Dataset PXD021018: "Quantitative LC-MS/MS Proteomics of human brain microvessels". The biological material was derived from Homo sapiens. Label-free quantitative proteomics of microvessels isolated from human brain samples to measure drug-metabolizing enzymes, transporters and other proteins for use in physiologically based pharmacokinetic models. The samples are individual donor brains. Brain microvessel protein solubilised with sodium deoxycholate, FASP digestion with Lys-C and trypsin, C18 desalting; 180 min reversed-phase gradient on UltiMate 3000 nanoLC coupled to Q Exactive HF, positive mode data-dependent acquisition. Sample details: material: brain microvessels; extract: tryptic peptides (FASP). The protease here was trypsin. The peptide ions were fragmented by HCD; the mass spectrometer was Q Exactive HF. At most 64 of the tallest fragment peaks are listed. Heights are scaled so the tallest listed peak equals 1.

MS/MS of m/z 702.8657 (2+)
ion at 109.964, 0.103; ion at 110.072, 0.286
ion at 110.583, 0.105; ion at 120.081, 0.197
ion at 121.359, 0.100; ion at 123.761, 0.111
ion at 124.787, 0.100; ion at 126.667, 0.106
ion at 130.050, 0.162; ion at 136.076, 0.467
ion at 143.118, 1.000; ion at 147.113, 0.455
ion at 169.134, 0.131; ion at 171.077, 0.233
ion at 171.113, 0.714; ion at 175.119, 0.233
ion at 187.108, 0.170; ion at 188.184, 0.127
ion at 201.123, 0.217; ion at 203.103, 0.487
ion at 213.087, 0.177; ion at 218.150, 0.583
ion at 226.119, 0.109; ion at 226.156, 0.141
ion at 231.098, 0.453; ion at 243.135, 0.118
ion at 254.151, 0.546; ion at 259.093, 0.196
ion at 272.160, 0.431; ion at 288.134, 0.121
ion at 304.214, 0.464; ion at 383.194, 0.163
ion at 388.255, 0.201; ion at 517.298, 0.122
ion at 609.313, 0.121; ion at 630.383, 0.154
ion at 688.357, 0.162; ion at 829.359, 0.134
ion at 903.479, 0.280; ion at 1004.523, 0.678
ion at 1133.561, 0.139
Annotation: 147.113: y1 | 218.150: y2 | 388.255: y4 | 517.298: y5 | 630.383: y6 | 903.479: y9 | 1004.523: y10 | 1133.561: y11 | 171.113: b2 | 272.160: b3 | 201.123: y2-NH3 | 254.151: b3-H2O | 383.194: b4-H2O | 143.118: a2 | 203.103: int. TE-CO | 213.087: int. TE-H2O | 231.098: int. TE | 243.135: int. LE
Possible sequences:
  GLTETGTDLEAVAK - secure, 99%
Modified residues: none
Monoisotopic mass: 1403.7144 Da
Species: Homo sapiens
Measured neutral mass: 1403.717 Da
Residues whose order the peaks leave open: G1-L2, G6-D8, A11-V12